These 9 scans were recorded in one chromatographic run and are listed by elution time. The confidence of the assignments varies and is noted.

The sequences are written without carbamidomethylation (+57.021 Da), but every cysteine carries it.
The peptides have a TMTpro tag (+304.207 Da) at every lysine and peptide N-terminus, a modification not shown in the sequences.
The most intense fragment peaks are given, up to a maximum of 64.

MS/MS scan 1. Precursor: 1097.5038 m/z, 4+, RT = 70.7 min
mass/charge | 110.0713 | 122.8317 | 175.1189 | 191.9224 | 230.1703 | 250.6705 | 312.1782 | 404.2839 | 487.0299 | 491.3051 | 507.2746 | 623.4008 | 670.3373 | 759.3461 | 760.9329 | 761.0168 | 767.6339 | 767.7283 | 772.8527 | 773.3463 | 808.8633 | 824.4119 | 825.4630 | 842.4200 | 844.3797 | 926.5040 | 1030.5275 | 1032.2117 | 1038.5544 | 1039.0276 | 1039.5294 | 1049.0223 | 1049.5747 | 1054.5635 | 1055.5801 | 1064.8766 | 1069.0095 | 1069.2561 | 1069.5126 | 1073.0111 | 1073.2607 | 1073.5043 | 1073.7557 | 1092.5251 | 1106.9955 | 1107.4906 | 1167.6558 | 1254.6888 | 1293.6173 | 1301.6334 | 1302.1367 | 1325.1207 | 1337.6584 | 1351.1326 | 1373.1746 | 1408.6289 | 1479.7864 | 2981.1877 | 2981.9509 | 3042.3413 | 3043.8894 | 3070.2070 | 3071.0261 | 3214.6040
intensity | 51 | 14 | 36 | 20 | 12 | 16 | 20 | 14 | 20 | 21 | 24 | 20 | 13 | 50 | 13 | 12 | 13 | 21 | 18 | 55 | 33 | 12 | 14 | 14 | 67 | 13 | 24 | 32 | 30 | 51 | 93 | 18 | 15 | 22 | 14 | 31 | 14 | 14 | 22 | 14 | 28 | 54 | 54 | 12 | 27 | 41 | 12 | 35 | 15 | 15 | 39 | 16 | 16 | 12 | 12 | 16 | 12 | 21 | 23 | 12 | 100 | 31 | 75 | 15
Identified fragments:
110.0713 imm. H
175.1189 y1
312.1782 y2
507.2746 b2
623.4008 y5
670.3373 b3
773.3463 b11(2+)
808.8633 b12(2+)
824.4119 b5-H2O
825.4630 y7
842.4200 b5
844.3797 b13(2+)
926.5040 y8
1030.5275 y19-NH3(2+)
1039.0276 y19(2+)
1039.5294 y19(2+) 13C
1054.5635 y9
1073.0111 p-H3PO4(4+)
1073.2607 p-H3PO4(4+) 13C
1073.5043 p-H3PO4(4+) 13C2
1073.7557 p-H3PO4(4+) 13C3
1092.5251 b7
1106.9955 b19-H3PO4(2+)
1107.4906 b19-H3PO4(2+) 13C
1167.6558 y10
1254.6888 y11
1293.6173 b9
1301.6334 y25-H3PO4(2+)
1302.1367 y25-H3PO4(2+) 13C
1408.6289 b10
ID: SDYATYSNSN(+0.98)HAAPS(+79.97)SNASPPEGFASHSLQTSDVVIHR - weak, 45%; else SDYATYSN(+0.98)SNHAAPS(+79.97)SNASPPEGFASHSLQTSDVVIHR - weak, 40%

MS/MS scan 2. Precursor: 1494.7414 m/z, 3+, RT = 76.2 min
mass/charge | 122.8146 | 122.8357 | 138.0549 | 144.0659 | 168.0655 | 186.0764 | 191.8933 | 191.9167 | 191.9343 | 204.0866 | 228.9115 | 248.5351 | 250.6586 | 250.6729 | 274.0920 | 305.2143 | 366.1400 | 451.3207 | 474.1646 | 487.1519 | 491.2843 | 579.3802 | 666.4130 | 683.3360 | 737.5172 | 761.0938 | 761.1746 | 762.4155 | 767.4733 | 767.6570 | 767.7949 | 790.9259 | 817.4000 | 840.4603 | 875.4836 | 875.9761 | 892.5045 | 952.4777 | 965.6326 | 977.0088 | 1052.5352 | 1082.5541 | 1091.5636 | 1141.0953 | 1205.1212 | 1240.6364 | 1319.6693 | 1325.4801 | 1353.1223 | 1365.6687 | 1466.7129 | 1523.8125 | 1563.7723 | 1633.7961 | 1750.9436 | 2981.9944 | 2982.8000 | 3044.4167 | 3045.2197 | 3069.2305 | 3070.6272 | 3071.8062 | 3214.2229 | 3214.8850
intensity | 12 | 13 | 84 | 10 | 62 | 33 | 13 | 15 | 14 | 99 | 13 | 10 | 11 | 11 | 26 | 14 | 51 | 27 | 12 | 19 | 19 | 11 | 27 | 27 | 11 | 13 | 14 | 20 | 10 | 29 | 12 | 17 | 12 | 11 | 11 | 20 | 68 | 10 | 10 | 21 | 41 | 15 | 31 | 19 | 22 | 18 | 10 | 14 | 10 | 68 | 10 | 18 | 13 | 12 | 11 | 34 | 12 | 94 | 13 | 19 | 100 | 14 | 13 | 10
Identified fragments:
305.2143 intact tag
451.3207 y1
474.1646 int(PSEC)
579.3802 y2
666.4130 y3
683.3360 y9(2+)
737.5172 b1
762.4155 b9(2+)
790.9259 b10(2+)
817.4000 y12-NH3(2+)
840.4603 b11(2+)
875.4836 y5-NH3
875.9761 b12(2+)
892.5045 y5
952.4777 y15-H3PO4(2+)
965.6326 b3
977.0088 b14(2+)
1052.5352 y6
1082.5541 b16-H2O(2+)
1091.5636 b16(2+)
1141.0953 b17(2+)
1205.1212 b18(2+)
1240.6364 b19(2+)
1365.6687 y9
1466.7129 y10
1523.8125 b9
1563.7723 y11
1750.9436 b12
ID: KVEEGAEGDGVASN(+0.98)TQVQAS(+79.97)ALSPTPSECPESQK picked at isotope +1 - strong, 90%

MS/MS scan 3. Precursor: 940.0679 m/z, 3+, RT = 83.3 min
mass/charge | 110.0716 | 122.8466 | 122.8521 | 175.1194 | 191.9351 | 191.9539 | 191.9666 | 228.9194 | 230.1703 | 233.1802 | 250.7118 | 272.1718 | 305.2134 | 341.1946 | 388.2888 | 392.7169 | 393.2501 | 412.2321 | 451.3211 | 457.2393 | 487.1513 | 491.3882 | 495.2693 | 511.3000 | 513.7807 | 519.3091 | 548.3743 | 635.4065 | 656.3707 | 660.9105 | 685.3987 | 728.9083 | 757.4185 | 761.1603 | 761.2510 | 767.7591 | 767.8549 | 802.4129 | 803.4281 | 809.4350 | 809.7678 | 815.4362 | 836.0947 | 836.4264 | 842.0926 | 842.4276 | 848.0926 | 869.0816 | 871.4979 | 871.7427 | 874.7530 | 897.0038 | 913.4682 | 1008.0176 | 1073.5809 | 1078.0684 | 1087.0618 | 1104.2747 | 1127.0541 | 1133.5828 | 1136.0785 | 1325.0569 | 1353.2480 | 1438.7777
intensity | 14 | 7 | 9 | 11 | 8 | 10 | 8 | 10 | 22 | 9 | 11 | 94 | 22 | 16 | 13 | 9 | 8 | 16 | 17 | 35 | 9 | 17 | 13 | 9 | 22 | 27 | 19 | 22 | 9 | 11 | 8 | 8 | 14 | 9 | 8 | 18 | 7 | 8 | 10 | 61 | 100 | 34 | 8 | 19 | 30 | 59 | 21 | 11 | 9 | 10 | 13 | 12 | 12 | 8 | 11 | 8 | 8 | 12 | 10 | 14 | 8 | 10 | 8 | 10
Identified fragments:
110.0716 imm. H
175.1194 y1
272.1718 y2
305.2134 intact tag
341.1946 y3-H3PO4
392.7169 b5(2+)
412.2321 y4-H3PO4
457.2393 b6(2+)
511.3000 y5-H3PO4
513.7807 b7(2+)
519.3091 b2
656.3707 b3
913.4682 b6
ID: VDHGAEIITQS(+79.97)PS(+79.97)RS(+79.97)SVAS(+79.97)PR - very weak, 15%; else VDHGAEIITQS(+79.97)PSRS(+79.97)S(+79.97)VAS(+79.97)PR - very weak, 15%; else VDHGAEIITQS(+79.97)PS(+79.97)RSS(+79.97)VAS(+79.97)PR - very weak, 15%; else VDHGAEIITQSPS(+79.97)RS(+79.97)S(+79.97)VAS(+79.97)PR - very weak, 5%

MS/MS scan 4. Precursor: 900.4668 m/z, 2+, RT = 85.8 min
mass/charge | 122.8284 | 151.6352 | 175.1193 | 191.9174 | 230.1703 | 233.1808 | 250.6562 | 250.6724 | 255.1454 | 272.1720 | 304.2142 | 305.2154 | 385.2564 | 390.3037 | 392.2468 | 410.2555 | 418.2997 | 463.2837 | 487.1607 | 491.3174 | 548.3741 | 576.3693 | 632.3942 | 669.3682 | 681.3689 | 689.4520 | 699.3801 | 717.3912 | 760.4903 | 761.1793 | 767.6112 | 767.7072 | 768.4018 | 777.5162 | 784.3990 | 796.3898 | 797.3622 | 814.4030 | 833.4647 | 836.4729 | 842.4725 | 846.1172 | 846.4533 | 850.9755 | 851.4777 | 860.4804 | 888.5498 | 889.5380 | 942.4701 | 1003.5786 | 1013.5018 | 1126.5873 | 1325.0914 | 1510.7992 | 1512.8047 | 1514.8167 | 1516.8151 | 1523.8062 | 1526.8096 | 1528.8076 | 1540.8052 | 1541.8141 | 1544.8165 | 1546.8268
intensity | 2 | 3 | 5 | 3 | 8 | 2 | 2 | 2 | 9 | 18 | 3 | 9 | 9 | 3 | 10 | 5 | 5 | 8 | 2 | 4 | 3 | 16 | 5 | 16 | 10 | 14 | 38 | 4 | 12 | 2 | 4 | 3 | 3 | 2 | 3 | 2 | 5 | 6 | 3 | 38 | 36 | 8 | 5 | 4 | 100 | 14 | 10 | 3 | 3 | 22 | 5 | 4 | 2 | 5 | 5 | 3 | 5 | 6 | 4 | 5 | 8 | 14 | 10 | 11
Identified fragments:
175.1193 y1
255.1454 y2-NH3
272.1720 y2
305.2154 intact tag
385.2564 y3
392.2468 b1
463.2837 b2
548.3741 a3
576.3693 b3
689.4520 b4
699.3801 y7-H3PO4
760.4903 b5
797.3622 y7
814.4030 y8-H3PO4
851.4777 p-H3PO4(2+)
888.5498 b6
942.4701 y9-H3PO4
1003.5786 b7
1013.5018 y10-H3PO4
1126.5873 y11-H3PO4
ID: SALLAQN(+0.98)GT(+79.97)SSLPR - strong, 90%

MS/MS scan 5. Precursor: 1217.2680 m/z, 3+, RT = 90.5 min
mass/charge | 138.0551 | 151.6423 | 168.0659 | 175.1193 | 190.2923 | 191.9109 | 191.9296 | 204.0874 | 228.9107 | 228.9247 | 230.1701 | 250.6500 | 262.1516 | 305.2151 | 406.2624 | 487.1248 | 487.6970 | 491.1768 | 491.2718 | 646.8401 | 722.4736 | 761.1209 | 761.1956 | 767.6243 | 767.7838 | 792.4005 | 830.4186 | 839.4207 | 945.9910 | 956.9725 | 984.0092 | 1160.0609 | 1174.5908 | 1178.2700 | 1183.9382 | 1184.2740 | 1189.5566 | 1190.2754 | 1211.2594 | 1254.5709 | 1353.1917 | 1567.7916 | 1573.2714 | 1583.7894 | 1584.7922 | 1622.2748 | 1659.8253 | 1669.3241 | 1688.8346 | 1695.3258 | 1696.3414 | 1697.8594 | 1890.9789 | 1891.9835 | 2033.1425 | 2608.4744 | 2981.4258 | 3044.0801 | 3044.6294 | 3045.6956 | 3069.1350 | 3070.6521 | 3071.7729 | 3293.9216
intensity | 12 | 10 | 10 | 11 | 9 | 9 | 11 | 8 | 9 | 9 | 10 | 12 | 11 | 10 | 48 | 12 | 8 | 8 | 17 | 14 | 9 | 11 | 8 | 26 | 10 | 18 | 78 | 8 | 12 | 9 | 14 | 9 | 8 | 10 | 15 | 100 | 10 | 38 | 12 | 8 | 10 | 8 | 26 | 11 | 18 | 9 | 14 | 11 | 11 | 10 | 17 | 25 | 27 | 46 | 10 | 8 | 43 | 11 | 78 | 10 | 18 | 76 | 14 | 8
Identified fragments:
175.1193 y1
262.1516 y2
305.2151 intact tag
406.2624 b1
646.8401 b10(2+)
792.4005 y15(2+)
830.4186 b14-H3PO4(2+)
945.9910 y18(2+)
984.0092 b17-H3PO4(2+)
1183.9382 p-H3PO4(3+)
1184.2740 p-H3PO4(3+) 13C
1189.5566 y11
1583.7894 y15
1584.7922 y15 13C
1659.8253 b14-H3PO4
1890.9789 y18
1891.9835 y18 13C
ID: TPASSSETARPSNS(+79.97)PPLPPSLPLTGTAEEESR picked at isotope +2 - weak, 50%

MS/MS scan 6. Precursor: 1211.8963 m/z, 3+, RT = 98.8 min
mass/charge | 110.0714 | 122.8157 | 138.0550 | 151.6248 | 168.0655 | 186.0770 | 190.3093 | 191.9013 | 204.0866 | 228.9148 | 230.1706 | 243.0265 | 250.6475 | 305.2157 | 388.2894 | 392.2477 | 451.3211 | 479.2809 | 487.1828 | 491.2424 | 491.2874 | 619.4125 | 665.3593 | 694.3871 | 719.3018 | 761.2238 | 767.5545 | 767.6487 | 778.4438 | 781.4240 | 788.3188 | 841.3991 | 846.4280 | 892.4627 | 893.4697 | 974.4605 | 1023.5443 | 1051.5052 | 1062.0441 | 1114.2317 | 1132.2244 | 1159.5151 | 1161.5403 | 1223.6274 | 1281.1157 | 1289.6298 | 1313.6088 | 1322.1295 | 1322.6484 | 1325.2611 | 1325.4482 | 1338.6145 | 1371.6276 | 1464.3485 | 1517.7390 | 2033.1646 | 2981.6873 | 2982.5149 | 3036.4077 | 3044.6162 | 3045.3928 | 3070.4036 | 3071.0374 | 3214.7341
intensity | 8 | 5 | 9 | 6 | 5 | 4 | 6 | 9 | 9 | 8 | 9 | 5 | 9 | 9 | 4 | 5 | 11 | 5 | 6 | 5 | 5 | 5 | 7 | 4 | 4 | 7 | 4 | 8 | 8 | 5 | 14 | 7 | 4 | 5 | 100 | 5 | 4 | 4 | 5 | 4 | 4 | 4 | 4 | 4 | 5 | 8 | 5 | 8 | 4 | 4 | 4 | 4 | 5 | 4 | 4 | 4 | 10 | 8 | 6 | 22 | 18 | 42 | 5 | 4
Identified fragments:
110.0714 imm. H
305.2157 intact tag
392.2477 b1
451.3211 y1
479.2809 b2
665.3593 b3
694.3871 y3-CH4SO
719.3018 int(PPEEEH)
778.4438 b4
781.4240 y4-CH4SO
893.4697 b5
974.4605 y5
1023.5443 y6-CH4SO
1223.6274 y8-CH4SO
ID: SSWIDPPEEEHS(+79.97)PQLTQAELESCM(+15.99)K picked at isotope +1 - weak, 45%; else SSWIDPPEEEHS(+79.97)PQLTQ(+0.98)AELESCM(+15.99)K - very weak, 30%; else SSWIDPPEEEHS(+79.97)PQ(+0.98)LTQAELESCM(+15.99)K - very weak, 5%; else SSWIDPPEEEHSPQLT(+79.97)QAELESCM(+15.99)K picked at isotope +1 - very weak, 5%

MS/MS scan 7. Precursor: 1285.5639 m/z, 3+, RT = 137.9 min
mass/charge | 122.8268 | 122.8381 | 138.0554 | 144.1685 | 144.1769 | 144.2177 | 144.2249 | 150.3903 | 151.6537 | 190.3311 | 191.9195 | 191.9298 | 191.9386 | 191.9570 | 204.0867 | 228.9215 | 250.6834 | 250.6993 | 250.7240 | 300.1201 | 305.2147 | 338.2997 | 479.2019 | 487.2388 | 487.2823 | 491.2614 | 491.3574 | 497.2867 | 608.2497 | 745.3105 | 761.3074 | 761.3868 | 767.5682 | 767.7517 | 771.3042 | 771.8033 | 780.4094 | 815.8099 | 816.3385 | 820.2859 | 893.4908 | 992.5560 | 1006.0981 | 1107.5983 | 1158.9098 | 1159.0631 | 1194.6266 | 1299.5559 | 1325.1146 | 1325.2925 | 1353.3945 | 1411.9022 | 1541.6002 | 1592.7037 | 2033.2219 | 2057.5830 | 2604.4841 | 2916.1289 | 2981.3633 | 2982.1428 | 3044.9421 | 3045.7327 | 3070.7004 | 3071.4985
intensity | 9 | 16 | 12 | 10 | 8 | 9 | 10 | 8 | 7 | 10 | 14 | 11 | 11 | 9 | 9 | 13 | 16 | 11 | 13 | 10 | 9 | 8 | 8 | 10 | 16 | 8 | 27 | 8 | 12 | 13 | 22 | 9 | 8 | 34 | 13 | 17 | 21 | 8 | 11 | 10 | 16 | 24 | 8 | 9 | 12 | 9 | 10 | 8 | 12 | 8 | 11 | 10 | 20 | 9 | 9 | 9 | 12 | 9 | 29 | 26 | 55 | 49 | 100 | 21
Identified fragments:
305.2147 intact tag
479.2019 y4
608.2497 y5
745.3105 y6
771.3042 y14-H3PO4(2+)
771.8033 y14-H3PO4(2+) 13C
780.4094 b5
816.3385 y7
820.2859 y14(2+)
893.4908 b6
992.5560 b7
1107.5983 b8
1194.6266 b9
1541.6002 y14-H3PO4
ID: SSVSDLVN(+0.98)SLTSEM(+15.99)LMLSPGS(+79.97)EEDEAHEGCSR - strong, 85%

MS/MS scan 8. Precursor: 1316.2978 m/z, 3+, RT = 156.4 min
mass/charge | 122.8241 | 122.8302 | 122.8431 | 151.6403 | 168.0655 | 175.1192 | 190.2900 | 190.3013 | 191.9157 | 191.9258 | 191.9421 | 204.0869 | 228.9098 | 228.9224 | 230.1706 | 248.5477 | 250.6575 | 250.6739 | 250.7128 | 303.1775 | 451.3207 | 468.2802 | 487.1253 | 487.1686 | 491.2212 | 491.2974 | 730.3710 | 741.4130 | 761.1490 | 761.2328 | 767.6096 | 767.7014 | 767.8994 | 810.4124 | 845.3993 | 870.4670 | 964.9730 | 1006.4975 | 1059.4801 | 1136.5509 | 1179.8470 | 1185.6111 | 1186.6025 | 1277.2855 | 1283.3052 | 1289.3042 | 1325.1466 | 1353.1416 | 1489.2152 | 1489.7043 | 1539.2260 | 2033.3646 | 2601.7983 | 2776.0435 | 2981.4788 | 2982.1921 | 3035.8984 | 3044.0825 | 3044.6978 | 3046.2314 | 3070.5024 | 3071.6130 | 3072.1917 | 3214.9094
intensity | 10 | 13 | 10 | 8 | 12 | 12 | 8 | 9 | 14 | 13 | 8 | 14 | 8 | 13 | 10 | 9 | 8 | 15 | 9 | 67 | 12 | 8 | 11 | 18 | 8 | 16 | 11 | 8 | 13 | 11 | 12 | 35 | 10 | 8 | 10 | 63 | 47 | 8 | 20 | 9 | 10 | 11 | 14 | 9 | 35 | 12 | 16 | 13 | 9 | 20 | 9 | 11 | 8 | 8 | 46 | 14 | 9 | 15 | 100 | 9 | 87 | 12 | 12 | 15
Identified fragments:
175.1192 y1
303.1775 y2
468.2802 b1
730.3710 b3
810.4124 y13(2+)
845.3993 b4
870.4670 y7
964.9730 y16(2+)
1006.4975 y17-H3PO4(2+)
1185.6111 y10
1353.1416 y23-H2O(2+)
1489.2152 b23-H3PO4(2+)
1489.7043 b23-H3PO4(2+) 13C
ID: YFDDEFTAQSITIT(+79.97)PPDRYDSLDPLELDQR picked at isotope +2 - moderate, 65%; else YFDDEFT(+79.97)AQSITITPPDRYDSLDPLELDQR picked at isotope +2 - very weak, 15%; else YFDDEFTAQS(+79.97)ITITPPDRYDSLDPLELDQR picked at isotope +2 - very weak, 5%

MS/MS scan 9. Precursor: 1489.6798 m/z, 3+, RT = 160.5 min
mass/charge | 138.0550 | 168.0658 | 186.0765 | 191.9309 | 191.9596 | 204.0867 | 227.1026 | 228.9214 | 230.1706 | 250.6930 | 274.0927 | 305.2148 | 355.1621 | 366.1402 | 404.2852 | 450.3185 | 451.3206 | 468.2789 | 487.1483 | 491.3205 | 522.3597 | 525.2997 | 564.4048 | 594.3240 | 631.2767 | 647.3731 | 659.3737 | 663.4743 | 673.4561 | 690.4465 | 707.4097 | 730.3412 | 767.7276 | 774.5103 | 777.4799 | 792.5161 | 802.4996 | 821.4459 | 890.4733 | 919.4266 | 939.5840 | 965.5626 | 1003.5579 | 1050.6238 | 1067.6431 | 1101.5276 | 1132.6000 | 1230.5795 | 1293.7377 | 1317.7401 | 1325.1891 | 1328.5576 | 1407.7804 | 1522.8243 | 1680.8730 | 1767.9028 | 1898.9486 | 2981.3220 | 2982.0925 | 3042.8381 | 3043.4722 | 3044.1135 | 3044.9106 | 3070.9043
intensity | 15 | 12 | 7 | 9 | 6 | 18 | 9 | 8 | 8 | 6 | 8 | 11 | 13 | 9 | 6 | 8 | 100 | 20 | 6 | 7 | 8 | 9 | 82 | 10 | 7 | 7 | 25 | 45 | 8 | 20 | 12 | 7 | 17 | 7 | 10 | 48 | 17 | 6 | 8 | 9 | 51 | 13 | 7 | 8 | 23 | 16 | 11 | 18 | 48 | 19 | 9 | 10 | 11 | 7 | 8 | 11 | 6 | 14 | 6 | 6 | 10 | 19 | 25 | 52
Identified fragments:
305.2148 intact tag
355.1621 int(DAAP)
404.2852 b1
451.3206 y1
522.3597 y2
659.3737 y11(2+)
673.4561 b4
690.4465 y4
774.5103 a5
777.4799 y5
802.4996 b5
965.5626 y7
1317.7401 y11
1767.9028 y15-H2O
2981.3220 y27-NH3
ID: VGIVEPS(+79.97)SATSGDSDDAAPS(+79.97)SSSILS(+79.97)STPPSASTSPAAK - very weak, 10%; else VGIVEPS(+79.97)SATSGDSDDAAPSS(+79.97)SSILS(+79.97)STPPSASTSPAAK - very weak, 10%; else VGIVEPSS(+79.97)ATSGDSDDAAPS(+79.97)SSSILS(+79.97)STPPSASTSPAAK - very weak, 10%; else VGIVEPSS(+79.97)ATSGDSDDAAPSS(+79.97)SSILS(+79.97)STPPSASTSPAAK - very weak, 5%

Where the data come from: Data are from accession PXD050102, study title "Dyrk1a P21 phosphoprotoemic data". The sample was taken from Mus musculus. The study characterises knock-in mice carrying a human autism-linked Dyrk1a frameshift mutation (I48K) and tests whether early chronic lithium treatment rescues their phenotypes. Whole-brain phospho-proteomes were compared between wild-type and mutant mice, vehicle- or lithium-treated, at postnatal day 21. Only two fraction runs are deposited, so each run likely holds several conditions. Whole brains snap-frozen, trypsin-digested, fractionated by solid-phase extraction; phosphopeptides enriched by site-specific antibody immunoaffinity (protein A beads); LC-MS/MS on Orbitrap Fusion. Experimental condition: material: whole brain; time: postnatal day 21; extract: phosphopeptide immunoaffinity enrichment. The digesting enzyme was trypsin. MS instrument: Orbitrap Fusion | fragmentation: HCD.